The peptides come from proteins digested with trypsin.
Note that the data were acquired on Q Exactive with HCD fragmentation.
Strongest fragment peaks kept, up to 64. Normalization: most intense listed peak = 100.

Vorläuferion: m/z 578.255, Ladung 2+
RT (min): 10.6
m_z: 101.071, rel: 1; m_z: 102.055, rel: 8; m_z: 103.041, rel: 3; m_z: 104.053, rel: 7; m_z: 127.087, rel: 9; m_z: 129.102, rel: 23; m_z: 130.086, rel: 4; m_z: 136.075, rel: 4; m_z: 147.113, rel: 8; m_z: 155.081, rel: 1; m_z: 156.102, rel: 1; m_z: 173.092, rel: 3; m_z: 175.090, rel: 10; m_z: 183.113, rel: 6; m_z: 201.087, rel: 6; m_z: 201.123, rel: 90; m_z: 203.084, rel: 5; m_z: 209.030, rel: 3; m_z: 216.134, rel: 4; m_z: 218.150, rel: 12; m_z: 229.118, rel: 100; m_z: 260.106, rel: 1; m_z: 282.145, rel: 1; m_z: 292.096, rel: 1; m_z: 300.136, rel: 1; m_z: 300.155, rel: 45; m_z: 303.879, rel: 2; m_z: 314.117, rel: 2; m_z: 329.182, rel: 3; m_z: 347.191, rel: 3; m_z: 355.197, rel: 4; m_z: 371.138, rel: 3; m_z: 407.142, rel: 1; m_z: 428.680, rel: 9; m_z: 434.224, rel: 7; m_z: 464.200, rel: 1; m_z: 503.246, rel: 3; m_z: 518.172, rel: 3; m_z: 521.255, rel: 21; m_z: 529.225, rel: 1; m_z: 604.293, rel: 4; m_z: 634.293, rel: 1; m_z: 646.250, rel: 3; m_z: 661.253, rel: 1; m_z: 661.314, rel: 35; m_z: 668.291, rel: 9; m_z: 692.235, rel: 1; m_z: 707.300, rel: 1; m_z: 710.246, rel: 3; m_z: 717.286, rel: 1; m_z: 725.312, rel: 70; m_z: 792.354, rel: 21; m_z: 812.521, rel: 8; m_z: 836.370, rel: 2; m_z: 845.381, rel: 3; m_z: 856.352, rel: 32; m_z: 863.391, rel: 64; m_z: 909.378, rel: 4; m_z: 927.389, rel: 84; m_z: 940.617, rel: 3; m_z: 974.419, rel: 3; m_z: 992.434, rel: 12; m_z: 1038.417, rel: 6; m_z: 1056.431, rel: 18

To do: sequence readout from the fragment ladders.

The precursor ion (m/z 578.255, charge 2+) has a neutral mass of 1154.495 Da.

The y-ion series, read from the C-terminus, with a start of 19.018 (water plus a proton):
y1 147.113: +128.095 = K
y2 218.150: +71.037 = A
y3 347.191: +129.041 = E
y4 434.224: +87.033 = S
y5 521.255: +87.031 = S
y6 668.291: +147.036 = M(+15.99)
y7 725.312: +57.021 = G
y8 856.352: +131.040 = M
y9 927.389: +71.037 = A
y10 1056.431: +129.042 = E
MH+ minus the last y ion: 99.07 = V

Beginning at a proton (1.007), read the b ions from the N-terminus:
b2 229.118: +228.111 = a gap that may be D + L/I, or E + V, or M + P (this step gives no order)
b3 300.155: +71.037 = A

We match the spectrum to VEAMGM(+15.99)SSEAK, calculated mass 1154.495 Da.

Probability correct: 99%
Identified fragments:
147.113: y(1)
218.150: y(2)
347.191: y(3)
434.224: y(4)
521.255: y(5)
668.291: y(6)
725.312: y(7)
856.352: y(8)
428.680: y(8)^2
927.389: y(9)
464.200: y(9)^2
1056.431: y(10)
229.118: b(2)
300.155: b(3)
129.102: y(1)-H2O
130.086: y(1)-NH3
329.182: y(3)-H2O
503.246: y(5)-H2O
604.293: y(6)-CH4SO
661.314: y(7)-CH4SO
707.300: y(7)-H2O
792.354: y(8)-CH4SO
863.391: y(9)-CH4SO
909.378: y(9)-H2O
992.434: y(10)-CH4SO
1038.417: y(10)-H2O
282.145: b(3)-H2O
201.123: a(2)
173.092: EA-CO internal
175.090: AM-CO internal
201.087: EA internal
203.084: AM internal
260.106: AMG internal
292.096: GM(+15.99)S internal
407.142: AMGM(+15.99) internal
102.055: Imm-E
104.053: Imm-M